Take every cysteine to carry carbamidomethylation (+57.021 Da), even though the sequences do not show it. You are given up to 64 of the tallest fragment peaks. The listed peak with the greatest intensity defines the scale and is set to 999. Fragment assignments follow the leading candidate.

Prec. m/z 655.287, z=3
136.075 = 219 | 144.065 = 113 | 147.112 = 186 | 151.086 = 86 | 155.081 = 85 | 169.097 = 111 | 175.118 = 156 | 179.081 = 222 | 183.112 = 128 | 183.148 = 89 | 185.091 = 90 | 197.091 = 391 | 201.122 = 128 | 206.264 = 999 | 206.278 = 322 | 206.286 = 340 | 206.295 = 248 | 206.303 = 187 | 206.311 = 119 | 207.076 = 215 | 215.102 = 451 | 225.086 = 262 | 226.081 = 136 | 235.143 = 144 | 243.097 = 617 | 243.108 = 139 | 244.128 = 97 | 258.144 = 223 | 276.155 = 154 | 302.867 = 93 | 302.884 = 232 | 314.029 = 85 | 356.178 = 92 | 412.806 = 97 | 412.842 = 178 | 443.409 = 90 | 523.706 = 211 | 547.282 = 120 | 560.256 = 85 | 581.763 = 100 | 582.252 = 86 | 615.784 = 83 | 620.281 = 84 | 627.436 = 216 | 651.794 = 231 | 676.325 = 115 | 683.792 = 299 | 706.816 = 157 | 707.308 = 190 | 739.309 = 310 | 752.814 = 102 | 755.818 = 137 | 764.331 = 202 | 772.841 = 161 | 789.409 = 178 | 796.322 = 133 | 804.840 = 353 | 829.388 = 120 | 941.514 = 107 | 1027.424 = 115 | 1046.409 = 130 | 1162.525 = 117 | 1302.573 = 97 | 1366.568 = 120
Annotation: 243.097 = b2; 215.102 = a2; 804.840 = y13^2; 739.309 = y12-NH3^2; 683.792 = y11^2; 225.086 = b2-H2O; 651.794 = y11-CH4SO^2; 258.144 = y2-H2O; 147.112 = y1; 789.409 = y6; 772.841 = y13-CH4SO^2; 276.155 = y2; 796.322 = y13-NH3^2; 1046.409 = b9; 1366.568 = y11; 547.282 = y4; 1162.525 = y9; 676.325 = y5; 144.065 = a1; 581.763 = y9^2; 1302.573 = y11-CH4SO; 356.178 = b3
Proposed peptide: [Acetyl]-EAINQGM[Oxidation]DEELERDEK (80%)
Precursor neutral mass: 1962.839 Da

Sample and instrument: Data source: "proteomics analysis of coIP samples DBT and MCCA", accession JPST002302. The sample was prepared from Mus musculus. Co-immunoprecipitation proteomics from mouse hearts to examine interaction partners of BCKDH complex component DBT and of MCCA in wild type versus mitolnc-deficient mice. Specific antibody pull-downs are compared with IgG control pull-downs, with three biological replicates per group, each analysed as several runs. Recorded for this sample: treatment: anti-MCCA antibody pull-down. Peptides were generated by digestion with trypsin. Spectra were recorded on Q Exactive using HCD fragmentation.